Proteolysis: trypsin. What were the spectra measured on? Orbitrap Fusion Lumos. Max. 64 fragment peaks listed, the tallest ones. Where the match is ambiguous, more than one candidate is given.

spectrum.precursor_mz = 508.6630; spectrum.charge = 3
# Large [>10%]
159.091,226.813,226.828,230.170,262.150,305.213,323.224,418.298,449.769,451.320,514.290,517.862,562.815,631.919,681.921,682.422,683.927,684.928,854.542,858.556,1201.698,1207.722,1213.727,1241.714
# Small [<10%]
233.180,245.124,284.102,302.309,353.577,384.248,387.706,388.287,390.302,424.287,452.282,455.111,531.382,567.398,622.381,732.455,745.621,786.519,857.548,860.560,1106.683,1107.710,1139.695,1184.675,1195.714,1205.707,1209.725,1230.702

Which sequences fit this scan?
[+304.2071]-ILAK[+304.2071]VESR
Match probability: 0.95
Competing matches: none

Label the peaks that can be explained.
y2 = 262.150 | y7 = 1106.683 | b1 = 418.298 | b2 = 531.382 | b4 2+ = 517.862 | b5 2+ = 567.398 | b6 2+ = 631.919 | y2-NH3 = 245.124 | a1 = 390.302 | whole tag = 305.213